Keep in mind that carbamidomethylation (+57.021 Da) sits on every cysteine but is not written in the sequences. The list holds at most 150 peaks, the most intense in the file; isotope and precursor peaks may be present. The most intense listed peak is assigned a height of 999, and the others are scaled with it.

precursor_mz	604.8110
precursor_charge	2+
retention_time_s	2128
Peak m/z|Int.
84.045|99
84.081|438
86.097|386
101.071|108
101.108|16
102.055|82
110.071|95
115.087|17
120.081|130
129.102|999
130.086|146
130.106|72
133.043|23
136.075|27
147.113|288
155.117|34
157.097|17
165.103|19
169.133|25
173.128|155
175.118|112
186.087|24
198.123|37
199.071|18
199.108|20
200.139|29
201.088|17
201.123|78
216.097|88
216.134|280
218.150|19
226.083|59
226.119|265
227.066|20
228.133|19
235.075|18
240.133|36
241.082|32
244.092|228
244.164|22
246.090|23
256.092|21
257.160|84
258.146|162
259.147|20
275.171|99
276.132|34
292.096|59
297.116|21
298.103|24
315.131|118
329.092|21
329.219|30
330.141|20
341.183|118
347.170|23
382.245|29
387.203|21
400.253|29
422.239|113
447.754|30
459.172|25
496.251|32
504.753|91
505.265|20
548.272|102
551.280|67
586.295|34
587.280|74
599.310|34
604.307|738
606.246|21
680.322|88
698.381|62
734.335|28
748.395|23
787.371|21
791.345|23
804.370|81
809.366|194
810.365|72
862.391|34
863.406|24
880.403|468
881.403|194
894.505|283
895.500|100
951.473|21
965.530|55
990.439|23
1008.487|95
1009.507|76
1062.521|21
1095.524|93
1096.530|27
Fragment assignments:
- y1 +K, 147.11
- y2 +Q, 275.17
- y3 +F, 422.24
- y4 +E, 551.28
- y5 +E, 680.32
- y6 +E, 809.37
- y7 +A, 880.40
- y8 +K, 1008.49
- y8(2+), 504.75
- y9 +S, 1095.52
- y9(2+), 548.27
- b2 +IS, 201.12
- b3 +K, 329.22
- b4 +A, 400.25
- b7 +EEE, 787.37
- b9 +FQ, 1062.52
- y1-H2O, 129.10
- y1-NH3, 130.09
- y2-H2O, 257.16
- y2-NH3, 258.15
- y6-H2O, 791.35
- y7-H2O, 862.39
- b4-H2O, 382.25
- a2, 173.13
- AEEE internal, 459.17
- immonium E-H2O, 84.05
- immonium K-NH3, 84.08
- immonium L/I, 86.10
- immonium Q, 101.07
- immonium K, 101.11
- immonium E, 102.06
- immonium F, 120.08
- y1-H2O isotope, 130.11
- y2-NH3 isotope, 259.15
- y6 isotope, 810.37
- y7 isotope, 881.40
- y9 isotope, 1096.53
Interpretation: ISKAEEEFQK (high, 99%)
Mods: none | Formula: C53H85N13O19 | Monoisotopic mass: 1207.6085 Da | Share of listed intensity explained: 57% | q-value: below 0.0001 | Observed mass: 1207.607 Da | Order not fixed by the main ion series: none

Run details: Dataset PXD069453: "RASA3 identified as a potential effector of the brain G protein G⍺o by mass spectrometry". Species sampled: Mus musculus. Digestion enzyme: trypsin. What were the spectra measured on? Q Exactive Plus.